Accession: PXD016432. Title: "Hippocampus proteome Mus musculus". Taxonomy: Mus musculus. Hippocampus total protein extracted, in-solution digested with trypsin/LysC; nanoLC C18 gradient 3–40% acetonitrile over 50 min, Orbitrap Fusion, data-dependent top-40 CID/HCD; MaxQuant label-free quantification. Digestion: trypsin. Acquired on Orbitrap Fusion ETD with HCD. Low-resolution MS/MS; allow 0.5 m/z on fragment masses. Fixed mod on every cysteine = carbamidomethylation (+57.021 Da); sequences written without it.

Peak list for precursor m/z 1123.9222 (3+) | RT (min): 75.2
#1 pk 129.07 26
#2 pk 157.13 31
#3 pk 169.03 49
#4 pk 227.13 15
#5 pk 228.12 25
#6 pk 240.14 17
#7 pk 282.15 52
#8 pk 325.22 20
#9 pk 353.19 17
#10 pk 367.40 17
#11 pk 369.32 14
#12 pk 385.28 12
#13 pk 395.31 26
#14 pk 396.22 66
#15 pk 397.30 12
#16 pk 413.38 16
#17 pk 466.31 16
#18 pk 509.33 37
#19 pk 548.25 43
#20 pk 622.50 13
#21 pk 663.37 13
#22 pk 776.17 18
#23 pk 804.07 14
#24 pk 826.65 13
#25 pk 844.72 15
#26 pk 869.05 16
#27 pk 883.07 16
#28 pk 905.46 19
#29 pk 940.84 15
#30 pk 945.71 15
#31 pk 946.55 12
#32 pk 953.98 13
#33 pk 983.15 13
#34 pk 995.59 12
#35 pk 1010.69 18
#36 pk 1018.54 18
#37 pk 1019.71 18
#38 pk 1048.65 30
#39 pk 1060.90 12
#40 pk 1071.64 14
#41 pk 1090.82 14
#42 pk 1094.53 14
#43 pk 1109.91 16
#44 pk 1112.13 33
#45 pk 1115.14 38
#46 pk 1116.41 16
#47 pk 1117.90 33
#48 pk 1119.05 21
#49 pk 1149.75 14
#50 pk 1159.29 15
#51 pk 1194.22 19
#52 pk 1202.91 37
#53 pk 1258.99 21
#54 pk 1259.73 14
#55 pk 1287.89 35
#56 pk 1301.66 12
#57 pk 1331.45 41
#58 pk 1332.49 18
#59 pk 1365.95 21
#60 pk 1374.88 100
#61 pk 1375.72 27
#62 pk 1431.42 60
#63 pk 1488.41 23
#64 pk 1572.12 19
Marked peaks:
y5 548.25
y6 +D 663.37
y8 +EL 905.46
y9 +L 1018.54
y17++ 995.59
y19++ +VE 1109.91
y20++ +V 1159.29
y21++ +S 1202.91
y22++ +I 1258.99
y23++ +G 1287.89
y24++ +S 1331.45
y25++ +S 1374.88
y26++ +I 1431.42
y29++ +PAL 1572.12
b1 +(carb)-I 157.13
b2 +A 228.12
b3 +P 325.22
b4 +A 396.22
b5 +L 509.33
b6 +I 622.50
a1 or y1-H2O 129.07
prec-H2O+++ 1117.90
b4 iso1 397.30
Interpretation: (carb)-IAPALISSGISVVEQEKLDNLMLELDGTENK - 0.90
PTMs: carbamylation on the N-terminus
Chemical formula: C145H245N37O52S
Monoisotopic mass: 3368.7385 Da
Share of listed intensity explained: 48%
Bonds covered: 17 of 30
From protein: Gamma-enolase (Eno2, P17183)
Location: 73-103
Precursor neutral mass: 3368.745 Da